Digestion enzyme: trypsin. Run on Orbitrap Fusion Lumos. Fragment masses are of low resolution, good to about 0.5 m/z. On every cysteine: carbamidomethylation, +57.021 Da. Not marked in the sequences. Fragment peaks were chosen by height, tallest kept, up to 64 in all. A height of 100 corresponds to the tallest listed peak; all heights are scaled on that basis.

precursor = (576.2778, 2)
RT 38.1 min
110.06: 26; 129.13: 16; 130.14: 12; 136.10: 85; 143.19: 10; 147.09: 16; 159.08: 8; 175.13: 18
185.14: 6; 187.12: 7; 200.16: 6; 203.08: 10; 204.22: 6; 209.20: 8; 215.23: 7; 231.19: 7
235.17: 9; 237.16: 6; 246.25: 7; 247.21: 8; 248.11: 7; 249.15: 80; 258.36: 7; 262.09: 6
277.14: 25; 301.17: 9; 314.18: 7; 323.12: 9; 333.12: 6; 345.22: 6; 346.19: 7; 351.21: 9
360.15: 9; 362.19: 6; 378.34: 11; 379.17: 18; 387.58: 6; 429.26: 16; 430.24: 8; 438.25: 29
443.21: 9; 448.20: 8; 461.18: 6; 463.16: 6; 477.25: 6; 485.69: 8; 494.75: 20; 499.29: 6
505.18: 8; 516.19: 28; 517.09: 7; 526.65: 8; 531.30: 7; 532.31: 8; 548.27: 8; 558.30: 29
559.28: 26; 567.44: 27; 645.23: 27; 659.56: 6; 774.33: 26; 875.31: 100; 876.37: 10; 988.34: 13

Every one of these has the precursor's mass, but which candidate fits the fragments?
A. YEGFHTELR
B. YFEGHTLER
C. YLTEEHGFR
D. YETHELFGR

Result: C, YLTEEHGFR. Matched b and y ion counts: 4 for A, 3 for B, 14 for C and 9 for D.

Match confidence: very strong
Fragment assignments:
175.13: y1
379.17: y3
516.19: y4
645.23: y5
323.12: y5++
774.33: y6
875.31: y7
438.25: y7++
988.34: y8
494.75: y8++
277.14: b2
362.19: y3-NH3
499.29: y4-NH3
360.15: b3-H2O
249.15: a2
567.44: precursor-H2O++
110.06: H immonium
517.09: y4 iso1
876.37: y7 iso1